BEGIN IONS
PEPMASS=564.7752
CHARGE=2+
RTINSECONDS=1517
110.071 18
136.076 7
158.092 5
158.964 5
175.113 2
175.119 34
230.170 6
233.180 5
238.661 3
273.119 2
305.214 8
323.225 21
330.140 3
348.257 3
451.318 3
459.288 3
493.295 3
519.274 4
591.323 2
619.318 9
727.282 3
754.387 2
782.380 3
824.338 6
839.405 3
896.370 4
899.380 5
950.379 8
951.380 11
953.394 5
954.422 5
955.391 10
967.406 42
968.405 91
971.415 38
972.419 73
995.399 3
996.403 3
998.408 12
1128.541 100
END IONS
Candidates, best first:
1. [TMTpro]-PGC[Carbamidomethyl]YGDR (very likely, 90%)
PTMs: a TMTpro tag on the N-terminus and carbamidomethylation on C3 | Chemical formula: C41[13C]7H74N12[15N]2O15S | Monoisotopic mass: 1127.5354 Da | Cleavages seen: 6 of 6 | Protein: Neurocan core protein (Ncan, P55067) | Measured neutral mass: 1127.536 Da | Residues the ladder does not order: none
Explained peaks:
175.119,y1
727.282,y6
459.288,b2
619.318,b3
782.380,b4
839.405,b5
954.422,b6
158.092,y1-NH3
273.119,y2-NH3
330.140,y3-NH3
591.323,a3
754.387,a4
1128.541,p
136.076,immonium Y
305.214,intact tag

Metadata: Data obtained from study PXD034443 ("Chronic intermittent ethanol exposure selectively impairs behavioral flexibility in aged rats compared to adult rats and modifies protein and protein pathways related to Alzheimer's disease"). Species of origin: Rattus norvegicus. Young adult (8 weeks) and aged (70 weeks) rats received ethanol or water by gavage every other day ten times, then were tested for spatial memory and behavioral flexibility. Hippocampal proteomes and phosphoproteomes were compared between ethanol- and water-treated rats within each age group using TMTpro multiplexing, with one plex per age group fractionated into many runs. The sample: material: hippocampus; time: aged (70 weeks old at start); tmt mix: ethanol gavage and water gavage rats; fraction: 18. Proteins were proteolysed with trypsin. Measured on Q Exactive HF.